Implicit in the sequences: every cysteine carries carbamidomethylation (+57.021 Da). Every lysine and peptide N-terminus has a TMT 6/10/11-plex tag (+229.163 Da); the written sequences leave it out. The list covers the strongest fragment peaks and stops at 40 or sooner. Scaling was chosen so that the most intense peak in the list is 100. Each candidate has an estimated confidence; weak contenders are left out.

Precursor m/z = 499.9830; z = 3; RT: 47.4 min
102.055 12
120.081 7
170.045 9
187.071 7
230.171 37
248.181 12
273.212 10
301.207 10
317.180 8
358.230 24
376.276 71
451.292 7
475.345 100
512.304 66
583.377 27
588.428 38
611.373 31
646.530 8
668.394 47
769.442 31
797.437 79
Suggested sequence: AGPGVGELIVK
Estimated probability: 99%
Modifications: only the fixed ones | Chemical formula: C63[13C]8H122N14[15N]2O18 | Theoretical neutral mass: 1496.9332 Da | Explained intensity: 92% | Backbone bonds with an ion: 9 of 10 | Measured neutral mass: 1496.927 Da | Stretches of unproven order: P3-G4
Fragment matches:
| m/z | ion |
|---|---|
| 102.055 | imm. E |
| 187.071 | internal GE |
| 230.171 | tag ion |
| 273.212 | a1 |
| 301.207 | b1 |
| 358.230 | b2 |
| 376.276 | y1 |
| 475.345 | y2 |
| 512.304 | b4 |
| 583.377 | a5 |
| 588.428 | y3 |
| 611.373 | b5 |
| 668.394 | b6 |
| 769.442 | a7 |
| 797.437 | b7 |

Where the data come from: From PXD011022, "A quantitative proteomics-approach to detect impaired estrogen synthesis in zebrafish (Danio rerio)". The origin of the sample is Danio rerio. Sample details: material: liver; time: 21 days exposure. Proteolytic enzyme: trypsin. Data acquired on Q Exactive.